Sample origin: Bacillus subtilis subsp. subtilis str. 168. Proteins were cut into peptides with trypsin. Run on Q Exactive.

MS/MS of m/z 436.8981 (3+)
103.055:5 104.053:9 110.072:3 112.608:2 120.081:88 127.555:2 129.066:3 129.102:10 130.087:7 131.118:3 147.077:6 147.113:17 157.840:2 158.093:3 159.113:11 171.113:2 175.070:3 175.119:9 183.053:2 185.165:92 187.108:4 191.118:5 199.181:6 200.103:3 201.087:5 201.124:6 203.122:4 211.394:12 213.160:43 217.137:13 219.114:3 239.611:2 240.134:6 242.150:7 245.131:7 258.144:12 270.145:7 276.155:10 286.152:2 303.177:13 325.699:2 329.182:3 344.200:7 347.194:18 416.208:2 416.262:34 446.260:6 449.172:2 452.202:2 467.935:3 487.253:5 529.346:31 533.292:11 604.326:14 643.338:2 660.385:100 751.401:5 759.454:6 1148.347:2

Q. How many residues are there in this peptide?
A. 13 residues in total.

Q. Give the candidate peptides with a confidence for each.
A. SSLQAAFASVAEK
Conf.: 99%

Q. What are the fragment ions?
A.
  120.081 immonium F
  129.102 y1-H2O
  130.087 y1-NH3
  147.077 a2
  147.113 y1
  175.070 b2
  258.144 y2-H2O
  270.145 b3-H2O
  276.155 y2
  329.182 y3-H2O
  347.194 y3
  416.208 b4
  446.260 y4
  487.253 b5
  533.292 y5
  604.326 y6
  751.401 y7

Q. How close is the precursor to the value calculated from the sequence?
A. Calc. m/z 436.8980, error +0.3 ppm.

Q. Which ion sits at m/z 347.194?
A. m/z 347.194 corresponds to y3, i.e. the last 3 residues (AEK), charge 1+.

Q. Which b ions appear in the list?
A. b2, b4 and b5.